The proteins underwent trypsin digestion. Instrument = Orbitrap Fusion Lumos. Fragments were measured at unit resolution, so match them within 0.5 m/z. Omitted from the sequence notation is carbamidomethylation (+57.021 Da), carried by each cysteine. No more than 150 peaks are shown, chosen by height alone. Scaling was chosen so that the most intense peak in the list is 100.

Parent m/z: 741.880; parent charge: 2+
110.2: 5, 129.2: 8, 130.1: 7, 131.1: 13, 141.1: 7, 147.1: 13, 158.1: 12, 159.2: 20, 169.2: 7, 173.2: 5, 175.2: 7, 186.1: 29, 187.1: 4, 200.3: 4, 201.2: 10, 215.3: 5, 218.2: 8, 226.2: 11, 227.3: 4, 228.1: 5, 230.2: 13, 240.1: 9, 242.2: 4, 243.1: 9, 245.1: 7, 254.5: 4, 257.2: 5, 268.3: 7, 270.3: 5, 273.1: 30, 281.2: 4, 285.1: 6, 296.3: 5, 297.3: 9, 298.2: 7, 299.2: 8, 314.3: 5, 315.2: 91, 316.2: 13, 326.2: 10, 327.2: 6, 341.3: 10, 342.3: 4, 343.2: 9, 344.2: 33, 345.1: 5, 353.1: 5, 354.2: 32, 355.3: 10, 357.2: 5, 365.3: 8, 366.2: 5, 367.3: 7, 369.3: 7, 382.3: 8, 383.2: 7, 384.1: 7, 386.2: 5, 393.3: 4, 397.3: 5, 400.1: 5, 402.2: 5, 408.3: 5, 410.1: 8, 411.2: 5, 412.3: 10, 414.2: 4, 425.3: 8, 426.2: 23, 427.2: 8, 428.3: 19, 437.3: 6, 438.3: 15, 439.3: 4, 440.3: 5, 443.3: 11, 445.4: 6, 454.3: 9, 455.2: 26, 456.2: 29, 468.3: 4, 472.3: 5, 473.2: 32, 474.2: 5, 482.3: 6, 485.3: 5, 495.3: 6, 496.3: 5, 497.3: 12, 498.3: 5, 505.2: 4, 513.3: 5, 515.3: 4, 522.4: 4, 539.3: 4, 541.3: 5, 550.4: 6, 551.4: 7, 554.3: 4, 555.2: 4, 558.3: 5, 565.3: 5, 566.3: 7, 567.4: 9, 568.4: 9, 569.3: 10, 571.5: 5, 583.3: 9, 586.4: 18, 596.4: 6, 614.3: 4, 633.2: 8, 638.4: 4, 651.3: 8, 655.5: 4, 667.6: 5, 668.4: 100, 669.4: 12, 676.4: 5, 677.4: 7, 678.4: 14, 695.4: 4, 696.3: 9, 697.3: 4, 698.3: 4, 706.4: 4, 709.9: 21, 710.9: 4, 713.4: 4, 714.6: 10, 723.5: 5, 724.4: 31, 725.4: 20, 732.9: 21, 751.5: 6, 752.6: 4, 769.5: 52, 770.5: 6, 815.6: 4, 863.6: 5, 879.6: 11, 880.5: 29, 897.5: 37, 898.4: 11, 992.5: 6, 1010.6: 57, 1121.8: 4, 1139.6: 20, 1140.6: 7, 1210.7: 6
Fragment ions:
147.1	y1
218.2	y2
315.2	y3
443.3	y4
571.5	y5
668.4	y6
769.5	y7
897.5	y8
1010.6	y9
1139.6	y10
1210.7	y11
159.2	b2
273.1	b3
344.2	b4
473.2	b5
586.4	b6
129.2	y1-H2O
201.2	y2-NH3
425.3	y4-H2O
554.3	y5-NH3
651.3	y6-NH3
751.5	y7-H2O
880.5	y8-NH3
141.1	b2-H2O
326.2	b4-H2O
455.2	b5-H2O
456.2	b5-NH3
568.4	b6-H2O
569.3	b6-NH3
696.3	b7-H2O
131.1	a2
245.1	a3
558.3	a6
732.9	parent-H2O 2+
474.2	b5 isotope
669.4	y6 isotope
770.5	y7 isotope
898.4	y8 isotope
Call: SANAEIQTPQQPAK (prob. 99%)
Theoretical neutral mass: 1481.7474 Da | Cleavages seen: 12 of 13 | Neutral mass: 1481.745 Da | Order not fixed by the main ion series: S1-A2